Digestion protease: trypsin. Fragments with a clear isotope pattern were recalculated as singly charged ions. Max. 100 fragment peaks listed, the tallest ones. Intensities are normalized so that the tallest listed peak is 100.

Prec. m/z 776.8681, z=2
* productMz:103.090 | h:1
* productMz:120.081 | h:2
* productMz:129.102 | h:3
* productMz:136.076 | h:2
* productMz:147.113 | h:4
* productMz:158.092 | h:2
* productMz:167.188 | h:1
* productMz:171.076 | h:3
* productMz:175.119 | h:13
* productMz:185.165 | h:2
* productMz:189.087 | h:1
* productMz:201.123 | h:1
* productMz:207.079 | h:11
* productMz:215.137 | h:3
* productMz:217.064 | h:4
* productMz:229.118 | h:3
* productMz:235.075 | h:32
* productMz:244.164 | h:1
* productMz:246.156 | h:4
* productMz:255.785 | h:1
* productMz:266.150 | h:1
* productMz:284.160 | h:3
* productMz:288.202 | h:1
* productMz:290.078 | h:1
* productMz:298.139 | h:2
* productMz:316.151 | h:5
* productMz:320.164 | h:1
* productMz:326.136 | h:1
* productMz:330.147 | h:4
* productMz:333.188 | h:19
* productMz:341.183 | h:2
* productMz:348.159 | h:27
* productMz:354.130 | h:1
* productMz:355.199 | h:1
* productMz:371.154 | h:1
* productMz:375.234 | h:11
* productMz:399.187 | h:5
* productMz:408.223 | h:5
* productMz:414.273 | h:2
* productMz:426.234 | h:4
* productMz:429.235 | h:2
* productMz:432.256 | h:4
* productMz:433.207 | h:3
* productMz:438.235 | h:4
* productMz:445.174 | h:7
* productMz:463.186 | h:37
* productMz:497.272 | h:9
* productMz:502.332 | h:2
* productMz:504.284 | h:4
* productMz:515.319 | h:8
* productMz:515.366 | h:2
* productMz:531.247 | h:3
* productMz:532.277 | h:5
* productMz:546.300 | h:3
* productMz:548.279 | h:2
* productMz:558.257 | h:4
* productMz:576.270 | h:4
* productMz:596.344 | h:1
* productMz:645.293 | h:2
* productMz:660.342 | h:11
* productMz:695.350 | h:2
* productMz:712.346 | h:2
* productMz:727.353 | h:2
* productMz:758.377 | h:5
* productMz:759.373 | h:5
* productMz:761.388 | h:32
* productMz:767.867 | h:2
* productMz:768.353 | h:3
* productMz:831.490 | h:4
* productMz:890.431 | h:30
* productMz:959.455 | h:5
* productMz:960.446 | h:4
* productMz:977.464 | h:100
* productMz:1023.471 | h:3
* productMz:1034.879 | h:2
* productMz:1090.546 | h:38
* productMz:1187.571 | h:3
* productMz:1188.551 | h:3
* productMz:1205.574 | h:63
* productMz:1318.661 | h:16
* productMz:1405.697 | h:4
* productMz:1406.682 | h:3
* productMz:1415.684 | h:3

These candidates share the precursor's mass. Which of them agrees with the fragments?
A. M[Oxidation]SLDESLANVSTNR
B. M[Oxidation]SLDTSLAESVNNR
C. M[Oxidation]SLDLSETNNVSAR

It is C, M[Oxidation]SLDLSETNNVSAR.

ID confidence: 0.99
Ions assigned:
175.119 y1
246.156 y2
333.188 y3
432.256 y4
546.300 y5
660.342 y6
761.388 y7
890.431 y8
977.464 y9
1090.546 y10
1205.574 y11
1318.661 y12
1405.697 y13
235.075 b2
348.159 b3
463.186 b4
576.270 b5
158.092 y1-NH3
959.455 y9-H2O
960.446 y9-NH3
1187.571 y11-H2O
1188.551 y11-NH3
171.076 b2-CH4SO
217.064 b2-H2O
284.160 b3-CH4SO
330.147 b3-H2O
399.187 b4-CH4SO
445.174 b4-H2O
558.257 b5-H2O
645.293 b6-H2O
207.079 a2
320.164 a3
548.279 a5
767.867 p-H2O^2+
768.353 p-NH3^2+
201.123 internal SL
229.118 internal LD
298.139 internal SLD-H2O
316.151 internal SLD
429.235 internal SLDL